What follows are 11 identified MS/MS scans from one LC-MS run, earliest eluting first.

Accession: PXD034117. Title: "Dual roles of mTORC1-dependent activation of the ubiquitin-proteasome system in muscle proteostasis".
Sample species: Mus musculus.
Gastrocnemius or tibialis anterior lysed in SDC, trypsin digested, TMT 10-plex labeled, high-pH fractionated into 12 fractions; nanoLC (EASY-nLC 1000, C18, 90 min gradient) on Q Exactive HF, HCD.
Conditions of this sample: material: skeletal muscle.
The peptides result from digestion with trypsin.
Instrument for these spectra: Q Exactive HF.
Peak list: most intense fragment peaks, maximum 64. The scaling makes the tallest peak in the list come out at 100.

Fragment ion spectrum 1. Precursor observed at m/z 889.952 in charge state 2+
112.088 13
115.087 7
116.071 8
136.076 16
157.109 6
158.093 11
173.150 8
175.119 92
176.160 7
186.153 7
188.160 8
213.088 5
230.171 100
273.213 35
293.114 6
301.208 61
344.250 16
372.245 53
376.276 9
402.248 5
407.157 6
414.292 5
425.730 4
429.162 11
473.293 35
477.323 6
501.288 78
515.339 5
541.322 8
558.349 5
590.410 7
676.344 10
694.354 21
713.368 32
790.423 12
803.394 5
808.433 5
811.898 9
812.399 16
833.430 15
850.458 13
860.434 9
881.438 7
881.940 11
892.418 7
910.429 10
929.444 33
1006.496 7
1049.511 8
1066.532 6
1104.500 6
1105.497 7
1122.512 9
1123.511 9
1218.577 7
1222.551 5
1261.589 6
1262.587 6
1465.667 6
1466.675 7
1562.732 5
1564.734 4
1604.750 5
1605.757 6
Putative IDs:
* (+229.16)-AAEPDTDYENLRR: almost certain
Formula: C72[13C]4H120N21[15N]O27 | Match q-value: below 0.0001 | Source protein: Ryanodine receptor 1 (Ryr1, E9PZQ0) | Organism: Mus musculus | Order taken from the database: P4-D5, T6-D7, Y8-E9, N10-R12
Fragment assignments:
m/z 175.119: y1
m/z 558.349: y4
m/z 850.458: y6
m/z 425.730: y6++
m/z 1066.532: y8
m/z 301.208: b1
m/z 372.245: b2
m/z 501.288: b3
m/z 713.368: b5
m/z 929.444: b7
m/z 157.109: y1-H2O
m/z 158.093: y1-NH3
m/z 541.322: y4-NH3
m/z 833.430: y6-NH3
m/z 1049.511: y8-NH3
m/z 1261.589: y10-NH3
m/z 273.213: a1
m/z 344.250: a2
m/z 473.293: a3
m/z 881.438: parent-NH3++
m/z 213.088: internal PD
m/z 293.114: internal YE
m/z 407.157: internal YEN
m/z 429.162: internal PDTD
m/z 112.088: imm(R-NH3)
m/z 136.076: imm(Y)
m/z 230.171: tag ion
m/z 881.940: parent-NH3++ iso1
m/z 1262.587: y10-NH3 iso1

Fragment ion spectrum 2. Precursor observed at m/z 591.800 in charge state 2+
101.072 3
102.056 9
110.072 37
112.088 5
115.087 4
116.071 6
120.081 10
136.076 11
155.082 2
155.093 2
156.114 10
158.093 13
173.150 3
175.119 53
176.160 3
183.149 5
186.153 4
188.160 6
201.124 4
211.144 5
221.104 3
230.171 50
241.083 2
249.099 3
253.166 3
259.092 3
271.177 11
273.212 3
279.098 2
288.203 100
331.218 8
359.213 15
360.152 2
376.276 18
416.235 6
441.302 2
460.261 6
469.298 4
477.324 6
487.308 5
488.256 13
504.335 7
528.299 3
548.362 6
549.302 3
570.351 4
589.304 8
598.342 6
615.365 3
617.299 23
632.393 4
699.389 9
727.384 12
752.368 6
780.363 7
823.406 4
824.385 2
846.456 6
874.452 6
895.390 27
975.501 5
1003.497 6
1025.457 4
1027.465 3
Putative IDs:
* (+229.16)-EEEYDIR: almost certain
Formula: C48[13C]4H80N11[15N]O19 | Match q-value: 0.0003 | Source protein: Tripartite motif-containing protein 16 (Trim16, Q99PP9) | Organism: Mus musculus | Order taken from the database: none
Fragment assignments:
m/z 175.119: y1
m/z 288.203: y2
m/z 824.385: y6
m/z 359.213: b1
m/z 488.256: b2
m/z 617.299: b3
m/z 780.363: b4
m/z 895.390: b5
m/z 158.093: y1-NH3
m/z 271.177: y2-NH3
m/z 331.218: a1
m/z 460.261: a2
m/z 589.304: a3
m/z 752.368: a4
m/z 241.083: internal EE-H2O
m/z 259.092: internal EE
m/z 279.098: internal YD
m/z 102.056: imm(E)
m/z 112.088: imm(R-NH3)
m/z 136.076: imm(Y)
m/z 230.171: tag ion

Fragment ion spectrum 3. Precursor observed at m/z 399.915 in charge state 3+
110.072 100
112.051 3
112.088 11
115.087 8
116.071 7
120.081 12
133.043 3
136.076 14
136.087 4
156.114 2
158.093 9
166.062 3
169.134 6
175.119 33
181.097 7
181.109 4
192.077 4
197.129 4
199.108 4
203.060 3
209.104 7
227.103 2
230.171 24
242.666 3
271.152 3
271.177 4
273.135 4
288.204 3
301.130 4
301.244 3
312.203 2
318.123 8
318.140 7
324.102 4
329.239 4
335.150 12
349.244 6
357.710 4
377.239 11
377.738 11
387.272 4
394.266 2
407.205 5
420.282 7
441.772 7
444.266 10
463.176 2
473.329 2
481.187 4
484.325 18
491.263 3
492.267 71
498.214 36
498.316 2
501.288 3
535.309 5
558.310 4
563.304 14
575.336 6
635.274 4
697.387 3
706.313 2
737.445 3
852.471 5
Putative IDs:
* (+229.16)-VDGGRPVLR: almost certain
Formula: C49[13C]4H93N16[15N]O14 | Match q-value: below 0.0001 | Source protein: Basement membrane-specific heparan sulfate proteoglycan core protein (Hspg2, Q05793) | Organism: Mus musculus | Order taken from the database: none
Fragment assignments:
m/z 175.119: y1
m/z 288.204: y2
m/z 387.272: y3
m/z 484.325: y4
m/z 242.666: y4++
m/z 377.738: y7++
m/z 329.239: b1
m/z 444.266: b2
m/z 501.288: b3
m/z 558.310: b4
m/z 357.710: b5++
m/z 158.093: y1-NH3
m/z 271.177: y2-NH3
m/z 312.203: y5-NH3++
m/z 737.445: y7-NH3
m/z 852.471: y8-NH3
m/z 697.387: b5-NH3
m/z 301.244: a1
m/z 271.152: internal GGR
m/z 112.088: imm(R-NH3)
m/z 230.171: tag ion

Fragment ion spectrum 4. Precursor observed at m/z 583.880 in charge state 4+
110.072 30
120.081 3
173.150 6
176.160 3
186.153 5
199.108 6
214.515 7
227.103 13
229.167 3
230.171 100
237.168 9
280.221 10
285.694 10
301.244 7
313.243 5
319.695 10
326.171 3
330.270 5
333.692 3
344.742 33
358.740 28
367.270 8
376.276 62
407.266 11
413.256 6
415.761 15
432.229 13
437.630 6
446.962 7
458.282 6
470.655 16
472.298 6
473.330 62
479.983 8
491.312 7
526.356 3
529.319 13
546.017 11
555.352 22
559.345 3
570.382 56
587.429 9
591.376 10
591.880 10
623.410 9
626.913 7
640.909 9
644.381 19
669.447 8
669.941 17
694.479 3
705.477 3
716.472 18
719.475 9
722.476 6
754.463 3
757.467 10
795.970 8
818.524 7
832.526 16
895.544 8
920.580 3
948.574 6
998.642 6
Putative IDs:
* (+229.16)-EAVPK(+229.16)K(+229.16)PEVPPPK(+229.16): highly likely
Formula: C98[13C]16H190N20[15N]4O26 | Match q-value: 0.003 | Source protein: Titin (Ttn, A2ASS6) | Organism: Mus musculus | Order taken from the database: E1-V3, P4-P7, E8-P10
Fragment assignments:
m/z 376.276: y1
m/z 473.330: y2
m/z 237.168: y2++
m/z 570.382: y3
m/z 285.694: y3++
m/z 895.544: y6
m/z 529.319: b3
m/z 719.475: b7++
m/z 479.983: b7+++
m/z 326.171: internal PEV
m/z 230.171: tag ion

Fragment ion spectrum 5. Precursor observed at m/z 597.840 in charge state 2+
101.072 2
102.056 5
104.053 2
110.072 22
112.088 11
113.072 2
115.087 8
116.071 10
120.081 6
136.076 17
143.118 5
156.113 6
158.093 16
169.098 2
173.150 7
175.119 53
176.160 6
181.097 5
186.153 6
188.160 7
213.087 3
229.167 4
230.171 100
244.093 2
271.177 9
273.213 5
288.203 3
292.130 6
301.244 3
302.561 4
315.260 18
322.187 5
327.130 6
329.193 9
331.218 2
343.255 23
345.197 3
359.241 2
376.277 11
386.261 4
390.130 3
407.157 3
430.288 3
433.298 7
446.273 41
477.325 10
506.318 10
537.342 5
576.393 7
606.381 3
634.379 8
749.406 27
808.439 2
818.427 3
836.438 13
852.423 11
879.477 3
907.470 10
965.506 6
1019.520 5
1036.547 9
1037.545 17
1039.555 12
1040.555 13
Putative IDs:
* (+229.16)-IYQDSALR: almost certain
Formula: C50[13C]4H88N13[15N]O16 | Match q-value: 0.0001 | Source protein: Arpin (Arpin, Q9D0A3) | Organism: Mus musculus | Order taken from the database: none
Fragment assignments:
m/z 175.119: y1
m/z 288.203: y2
m/z 359.241: y3
m/z 446.273: y4
m/z 852.423: y7
m/z 343.255: b1
m/z 506.318: b2
m/z 634.379: b3
m/z 749.406: b4
m/z 836.438: b5
m/z 907.470: b6
m/z 158.093: y1-NH3
m/z 271.177: y2-NH3
m/z 818.427: b5-H2O
m/z 315.260: a1
m/z 606.381: a3
m/z 808.439: a5
m/z 879.477: a6
m/z 244.093: internal QD
m/z 292.130: internal YQ
m/z 407.157: internal YQD
m/z 101.072: imm(Q)
m/z 112.088: imm(R-NH3)
m/z 136.076: imm(Y)
m/z 230.171: tag ion

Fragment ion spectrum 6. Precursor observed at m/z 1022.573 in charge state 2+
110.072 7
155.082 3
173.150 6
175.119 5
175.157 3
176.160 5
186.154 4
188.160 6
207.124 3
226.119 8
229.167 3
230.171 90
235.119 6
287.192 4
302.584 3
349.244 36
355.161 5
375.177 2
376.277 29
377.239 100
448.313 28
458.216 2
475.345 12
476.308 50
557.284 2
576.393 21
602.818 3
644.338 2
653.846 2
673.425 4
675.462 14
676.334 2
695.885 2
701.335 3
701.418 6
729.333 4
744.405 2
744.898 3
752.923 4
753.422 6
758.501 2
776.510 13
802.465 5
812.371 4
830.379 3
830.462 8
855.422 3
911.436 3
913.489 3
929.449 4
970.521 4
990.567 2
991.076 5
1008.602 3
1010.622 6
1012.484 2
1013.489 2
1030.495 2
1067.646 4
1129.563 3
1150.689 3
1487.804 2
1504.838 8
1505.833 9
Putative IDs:
* (+229.16)-FVPQEM(+15.99)GPHTVTVK(+229.16): almost certain
Formula: C87[13C]8H152N20[15N]2O25S | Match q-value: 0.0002 | Source protein: Filamin-C (Flnc, Q8VHX6) | Organism: Mus musculus | Order taken from the database: P3-Q4, P8-H9
Fragment assignments:
m/z 376.277: y1
m/z 475.345: y2
m/z 576.393: y3
m/z 675.462: y4
m/z 776.510: y5
m/z 1010.622: y7
m/z 1067.646: y8
m/z 377.239: b1
m/z 476.308: b2
m/z 701.418: b4
m/z 830.462: b5
m/z 758.501: y5-H2O
m/z 1504.838: y12-CH4SO
m/z 970.521: b7-CH4SO
m/z 676.334: b10-H2O++
m/z 349.244: a1
m/z 448.313: a2
m/z 673.425: a4
m/z 802.465: a5
m/z 990.567: parent-CH4SO++
m/z 155.082: internal GP
m/z 207.124: internal PH-CO
m/z 226.119: internal PQ
m/z 235.119: internal PH
m/z 355.161: internal PQE
m/z 110.072: imm(H)
m/z 230.171: tag ion
m/z 991.076: parent-CH4SO++ iso1
m/z 1505.833: y12-CH4SO iso1

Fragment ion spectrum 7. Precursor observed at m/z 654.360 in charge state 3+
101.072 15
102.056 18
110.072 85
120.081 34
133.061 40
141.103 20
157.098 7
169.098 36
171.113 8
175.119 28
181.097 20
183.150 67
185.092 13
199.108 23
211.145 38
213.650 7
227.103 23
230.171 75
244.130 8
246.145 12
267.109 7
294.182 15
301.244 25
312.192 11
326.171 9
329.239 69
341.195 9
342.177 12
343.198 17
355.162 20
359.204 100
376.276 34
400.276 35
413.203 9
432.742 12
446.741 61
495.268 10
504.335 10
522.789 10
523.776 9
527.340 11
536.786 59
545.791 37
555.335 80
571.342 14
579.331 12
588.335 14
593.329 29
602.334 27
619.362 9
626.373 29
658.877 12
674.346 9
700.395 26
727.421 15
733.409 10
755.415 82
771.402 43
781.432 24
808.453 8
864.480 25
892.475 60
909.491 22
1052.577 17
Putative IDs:
* (+229.16)-VPEPEQPALPSLDPSR: almost certain
Formula: C84[13C]4H142N21[15N]O28 | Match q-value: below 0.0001 | Source protein: Protein phosphatase 1 regulatory subunit 12C (Ppp1r12c, Q3UMT1) | Organism: Mus musculus | Order taken from the database: P2-E3, P4-E5, P7-L9, S11-D13, P14-S15
Fragment assignments:
m/z 175.119: y1
m/z 359.204: y3
m/z 674.346: y6
m/z 771.402: y7
m/z 1052.577: y10
m/z 329.239: b1
m/z 555.335: b3
m/z 781.432: b5
m/z 909.491: b6
m/z 341.195: y3-H2O
m/z 342.177: y3-NH3
m/z 301.244: a1
m/z 527.340: a3
m/z 326.171: internal LDP
m/z 355.162: internal PEQ
m/z 413.203: internal PSLD
m/z 101.072: imm(Q)
m/z 102.056: imm(E)
m/z 230.171: tag ion

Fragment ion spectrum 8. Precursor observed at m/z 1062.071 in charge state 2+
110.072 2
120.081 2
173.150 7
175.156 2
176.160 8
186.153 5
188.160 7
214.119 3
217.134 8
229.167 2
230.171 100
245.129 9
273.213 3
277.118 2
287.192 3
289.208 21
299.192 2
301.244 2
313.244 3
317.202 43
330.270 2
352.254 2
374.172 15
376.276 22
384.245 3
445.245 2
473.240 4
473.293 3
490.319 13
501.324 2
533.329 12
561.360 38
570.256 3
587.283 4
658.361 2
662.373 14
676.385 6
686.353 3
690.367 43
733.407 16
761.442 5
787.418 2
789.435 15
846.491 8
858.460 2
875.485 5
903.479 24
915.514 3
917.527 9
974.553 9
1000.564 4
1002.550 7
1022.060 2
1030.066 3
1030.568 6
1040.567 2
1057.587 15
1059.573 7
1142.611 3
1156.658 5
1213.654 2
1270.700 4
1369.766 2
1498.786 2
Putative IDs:
* (+229.16)-SPFEVNVGM(+15.99)ALGDANK(+229.16): almost certain
Formula: C87[13C]8H153N21[15N]2O29S | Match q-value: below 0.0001 | Source protein: Filamin-C (Flnc, Q8VHX6) | Organism: Mus musculus | Order taken from the database: P2-E4
Fragment assignments:
m/z 376.276: y1
m/z 490.319: y2
m/z 561.360: y3
m/z 676.385: y4
m/z 733.407: y5
m/z 846.491: y6
m/z 917.527: y7
m/z 317.202: b1
m/z 690.367: b4
m/z 789.435: b5
m/z 903.479: b6
m/z 1002.550: b7
m/z 1059.573: b8
m/z 473.293: y2-NH3
m/z 1000.564: y8-CH4SO
m/z 1057.587: y9-CH4SO
m/z 1156.658: y10-CH4SO
m/z 1270.700: y11-CH4SO
m/z 1369.766: y12-CH4SO
m/z 1142.611: b9-CH4SO
m/z 1498.786: b13-CH4SO
m/z 289.208: a1
m/z 533.329: a3
m/z 662.373: a4
m/z 761.442: a5
m/z 875.485: a6
m/z 974.553: a7
m/z 1030.066: parent-CH4SO++
m/z 214.119: internal VN
m/z 217.134: internal PF-CO
m/z 245.129: internal PF
m/z 277.118: internal FE
m/z 374.172: internal PFE
m/z 473.240: internal PFEV
m/z 587.283: internal PFEVN
m/z 686.353: internal PFEVNV
m/z 120.081: imm(F)
m/z 230.171: tag ion
m/z 1030.568: parent-CH4SO++ iso1

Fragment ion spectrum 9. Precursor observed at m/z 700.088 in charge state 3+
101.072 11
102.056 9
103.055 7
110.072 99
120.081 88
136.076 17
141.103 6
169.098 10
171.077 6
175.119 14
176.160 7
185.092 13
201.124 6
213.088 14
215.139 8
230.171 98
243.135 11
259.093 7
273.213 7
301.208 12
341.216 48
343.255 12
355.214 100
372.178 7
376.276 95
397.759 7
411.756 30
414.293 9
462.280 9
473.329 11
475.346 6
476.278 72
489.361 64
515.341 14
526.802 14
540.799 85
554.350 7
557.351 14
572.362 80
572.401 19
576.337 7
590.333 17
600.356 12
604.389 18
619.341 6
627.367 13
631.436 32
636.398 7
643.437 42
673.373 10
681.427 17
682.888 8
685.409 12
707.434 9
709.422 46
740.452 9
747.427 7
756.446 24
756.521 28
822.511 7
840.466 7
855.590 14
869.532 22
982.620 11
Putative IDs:
* (+229.16)-ALTGHLEEVVLAM(+15.99)LK(+229.16): almost certain
Formula: C89[13C]8H166N20[15N]2O26S | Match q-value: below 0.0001 | Source protein: Annexin A1 (Anxa1, P10107) | Organism: Mus musculus | Order taken from the database: V10-L11
Fragment assignments:
m/z 376.276: y1
m/z 489.361: y2
m/z 636.398: y3
m/z 707.434: y4
m/z 301.208: b1
m/z 414.293: b2
m/z 515.341: b3
m/z 572.362: b4
m/z 709.422: b5
m/z 355.214: b5++
m/z 822.511: b6
m/z 411.756: b6++
m/z 476.278: b7++
m/z 540.799: b8++
m/z 590.333: b9++
m/z 572.401: y3-CH4SO
m/z 643.437: y4-CH4SO
m/z 756.521: y5-CH4SO
m/z 855.590: y6-CH4SO
m/z 554.350: b4-H2O
m/z 273.213: a1
m/z 681.427: a5
m/z 215.139: internal LT
m/z 243.135: internal LE
m/z 259.093: internal EE
m/z 372.178: internal LEE
m/z 102.056: imm(E)
m/z 110.072: imm(H)
m/z 230.171: tag ion

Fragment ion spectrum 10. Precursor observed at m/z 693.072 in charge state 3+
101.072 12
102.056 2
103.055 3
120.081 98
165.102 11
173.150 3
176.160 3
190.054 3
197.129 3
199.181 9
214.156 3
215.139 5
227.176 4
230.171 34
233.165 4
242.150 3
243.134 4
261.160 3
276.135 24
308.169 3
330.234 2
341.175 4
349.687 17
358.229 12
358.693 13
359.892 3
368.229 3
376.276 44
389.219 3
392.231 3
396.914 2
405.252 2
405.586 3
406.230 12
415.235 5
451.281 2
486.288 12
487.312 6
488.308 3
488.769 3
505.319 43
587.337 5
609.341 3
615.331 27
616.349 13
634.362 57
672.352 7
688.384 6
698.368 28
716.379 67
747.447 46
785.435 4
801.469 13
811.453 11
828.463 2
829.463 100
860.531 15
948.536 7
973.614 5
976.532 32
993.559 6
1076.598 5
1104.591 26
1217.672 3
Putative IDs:
* (+229.16)-QQETLFQLLIEEK(+229.16): almost certain
Formula: C89[13C]8H159N19[15N]2O28 | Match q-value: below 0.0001 | Source protein: Inositol polyphosphate 1-phosphatase (Inpp1, P49442) | Organism: Mus musculus | Order taken from the database: none
Fragment assignments:
m/z 376.276: y1
m/z 505.319: y2
m/z 634.362: y3
m/z 747.447: y4
m/z 860.531: y5
m/z 973.614: y6
m/z 487.312: y6++
m/z 358.229: b1
m/z 486.288: b2
m/z 615.331: b3
m/z 716.379: b4
m/z 829.463: b5
m/z 976.532: b6
m/z 1104.591: b7
m/z 1217.672: b8
m/z 616.349: y3-H2O
m/z 698.368: b4-H2O
m/z 811.453: b5-H2O
m/z 330.234: a1
m/z 587.337: a3
m/z 688.384: a4
m/z 801.469: a5
m/z 948.536: a6
m/z 1076.598: a7
m/z 197.129: internal TL-H2O
m/z 199.181: internal LL-CO
m/z 214.156: internal QL-CO
m/z 215.139: internal TL
m/z 227.176: internal LL
m/z 233.165: internal LF-CO
m/z 242.150: internal QL
m/z 243.134: internal IE
m/z 261.160: internal LF
m/z 276.135: internal FQ
m/z 389.219: internal LFQ
m/z 101.072: imm(Q)
m/z 102.056: imm(E)
m/z 120.081: imm(F)
m/z 230.171: tag ion

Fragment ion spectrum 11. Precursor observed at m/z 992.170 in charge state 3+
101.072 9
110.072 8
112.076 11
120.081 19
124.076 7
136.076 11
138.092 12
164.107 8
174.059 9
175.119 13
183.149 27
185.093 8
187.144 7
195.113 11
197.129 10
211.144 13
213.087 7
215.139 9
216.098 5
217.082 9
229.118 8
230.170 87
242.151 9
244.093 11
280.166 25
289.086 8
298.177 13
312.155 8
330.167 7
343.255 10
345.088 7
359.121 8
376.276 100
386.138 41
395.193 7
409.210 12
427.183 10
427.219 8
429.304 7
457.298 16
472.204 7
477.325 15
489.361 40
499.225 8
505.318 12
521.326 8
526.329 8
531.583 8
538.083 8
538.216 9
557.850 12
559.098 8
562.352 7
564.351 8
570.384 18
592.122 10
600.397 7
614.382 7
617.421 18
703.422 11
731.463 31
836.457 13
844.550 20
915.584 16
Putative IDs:
* (+42.01)-MDPLSELQDDLTLDDTSQALNQLK(+229.16): highly likely
Formula: C123[13C]4H209N30[15N]O48S | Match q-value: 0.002 | Source protein: Rho GTPase-activating protein 1 (Arhgap1, Q5FWK3) | Organism: Mus musculus | Order taken from the database: S5-Q18
Fragment assignments:
m/z 376.276: y1
m/z 489.361: y2
m/z 617.421: y3
m/z 731.463: y4
m/z 844.550: y5
m/z 915.584: y6
m/z 174.059: b1
m/z 289.086: b2
m/z 386.138: b3
m/z 499.225: b4
m/z 600.397: y3-NH3
m/z 280.166: internal PLS-H2O
m/z 298.177: internal PLS
m/z 312.155: internal LSE-H2O
m/z 330.167: internal LSE
m/z 359.121: internal QDD
m/z 427.219: internal PLSE
m/z 472.204: internal LQDD
m/z 101.072: imm(Q)
m/z 230.170: tag ion